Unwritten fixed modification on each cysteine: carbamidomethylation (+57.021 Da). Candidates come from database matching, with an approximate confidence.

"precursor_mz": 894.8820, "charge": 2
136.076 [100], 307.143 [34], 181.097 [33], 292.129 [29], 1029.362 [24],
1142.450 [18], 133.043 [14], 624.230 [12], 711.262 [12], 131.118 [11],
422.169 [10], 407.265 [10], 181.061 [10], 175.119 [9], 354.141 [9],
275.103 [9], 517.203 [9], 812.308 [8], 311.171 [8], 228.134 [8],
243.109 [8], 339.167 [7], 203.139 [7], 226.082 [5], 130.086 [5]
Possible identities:
1. YQQNILGCTSSDDCK (prob. 99%)
Molecular formula: C71H113N21O29S2; Calculated monoisotopic mass: 1787.7454 Da; Precursor mass error: +2.2 ppm; Bond coverage: 8 of 14; Protein match: Transcobalamin-2 (TCN2, A0A9L0TR27); Location: 290-304; Protein's organism: Equus caballus; Measured neutral mass: 1787.749 Da
Peak annotations: 136.076 = imm(Y); 307.143 = y2; 292.129 = b2; 1029.362 = y9; 1142.450 = y10; 133.043 = imm(C(cam)); 624.230 = y5; 711.262 = y6; 422.169 = y3; 275.103 = b2-NH3; 517.203 = b4-NH3; 812.308 = y7; 228.134 = int. NI; 243.109 = int. QN; 130.086 = y1-NH3

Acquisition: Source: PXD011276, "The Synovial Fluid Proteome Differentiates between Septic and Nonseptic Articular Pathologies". Sampled organism(s): Equus caballus. Sample details: material: synovial fluid; health: osteochondrosis; extract: ProteoMiner low-abundance protein enrichment, on-bead tryptic digest. Proteins were subjected to digestion with trypsin. Analysis was carried out on Q Exactive.